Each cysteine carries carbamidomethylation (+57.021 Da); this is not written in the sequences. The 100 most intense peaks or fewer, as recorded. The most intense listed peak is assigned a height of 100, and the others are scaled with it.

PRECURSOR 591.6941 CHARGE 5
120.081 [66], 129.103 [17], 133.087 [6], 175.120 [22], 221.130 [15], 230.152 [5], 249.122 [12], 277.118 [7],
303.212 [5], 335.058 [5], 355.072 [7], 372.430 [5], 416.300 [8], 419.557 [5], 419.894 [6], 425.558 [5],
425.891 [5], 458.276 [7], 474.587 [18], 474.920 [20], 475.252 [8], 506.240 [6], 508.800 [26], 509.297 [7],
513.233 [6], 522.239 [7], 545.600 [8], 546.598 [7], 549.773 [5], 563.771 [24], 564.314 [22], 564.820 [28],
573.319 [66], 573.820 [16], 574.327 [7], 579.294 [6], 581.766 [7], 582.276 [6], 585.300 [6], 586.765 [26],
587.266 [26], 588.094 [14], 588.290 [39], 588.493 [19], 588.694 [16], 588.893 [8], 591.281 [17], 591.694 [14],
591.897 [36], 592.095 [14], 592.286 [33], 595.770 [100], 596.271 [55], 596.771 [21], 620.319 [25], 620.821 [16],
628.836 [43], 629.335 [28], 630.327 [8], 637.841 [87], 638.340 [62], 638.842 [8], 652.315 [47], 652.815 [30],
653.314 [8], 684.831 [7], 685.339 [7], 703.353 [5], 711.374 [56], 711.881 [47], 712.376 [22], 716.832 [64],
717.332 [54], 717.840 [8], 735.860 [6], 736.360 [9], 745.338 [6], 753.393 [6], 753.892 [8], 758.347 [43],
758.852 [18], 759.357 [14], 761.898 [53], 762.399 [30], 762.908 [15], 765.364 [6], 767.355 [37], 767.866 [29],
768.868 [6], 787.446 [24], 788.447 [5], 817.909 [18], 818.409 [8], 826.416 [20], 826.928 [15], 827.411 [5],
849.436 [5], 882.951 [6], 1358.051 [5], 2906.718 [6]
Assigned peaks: 175.120 [y1], 303.212 [y2], 416.300 [y3], 787.446 [y6], 458.276 [y7 2+], 508.800 [y8 2+], 573.319 [y9 2+], 637.841 [y10 2+], 425.558 [y10 3+], 711.374 [y11 2+], 474.587 [y11 3+], 761.898 [y12 2+], 826.416 [y13 2+], 882.951 [y14 2+], 522.239 [b8 2+], 595.770 [b9 2+], 652.315 [b10 2+], 716.832 [b11 2+], 767.355 [b12 2+], 564.314 [y9-H2O 2+], 628.836 [y10-H2O 2+], 753.393 [y12-NH3 2+], 817.909 [y13-NH3 2+], 513.233 [b8-H2O 2+], 586.765 [b9-H2O 2+], 758.347 [b12-H2O 2+], 588.094 [p-H2O 5+], 588.290 [p-NH3 5+], 591.694 [p 5+], 221.130 [internal TF-CO], 230.152 [internal TK], 249.122 [internal TF], 277.118 [internal FE], 120.081 [F immonium], 425.891 [y10 3+ 13C], 474.920 [y11 3+ 13C], 475.252 [y11 3+ 13C2], 564.820 [y9-H2O 2+ 13C], 573.820 [y9 2+ 13C], 574.327 [y9 2+ 13C2], 587.266 [b9-H2O 2+ 13C], 588.493 [p-NH3 5+ 13C], 588.694 [p-NH3 5+ 13C2], 588.893 [p-NH3 5+ 13C3], 591.897 [p 5+ 13C], 592.095 [p 5+ 13C2], 596.271 [b9 2+ 13C], 596.771 [b9 2+ 13C2], 629.335 [y10-H2O 2+ 13C], 638.340 [y10 2+ 13C], 638.842 [y10 2+ 13C2], 652.815 [b10 2+ 13C], 653.314 [b10 2+ 13C2], 711.881 [y11 2+ 13C], 712.376 [y11 2+ 13C2], 717.332 [b11 2+ 13C], 717.840 [b11 2+ 13C2], 753.892 [y12-NH3 2+ 13C], 758.852 [b12-H2O 2+ 13C], 759.357 [b12-H2O 2+ 13C2], 762.399 [y12 2+ 13C], 762.908 [y12 2+ 13C2], 788.447 [y6 13C], 818.409 [y13-NH3 2+ 13C]
Candidate peptides:
#1 KREEHM[+15.9949]DTFIETFEETKNQELKR, confident
Modified residues: oxidation on M6
Calculated mass: 2953.4240 Da
Precursor mass error: +3.4 ppm
Explained intensity: 83%
Taxon: Homo sapiens
Observed mass: 2953.434 Da

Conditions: Source organism: Homo sapiens. Peptides were generated by digestion with trypsin. Fragmentation was carried out by HCD.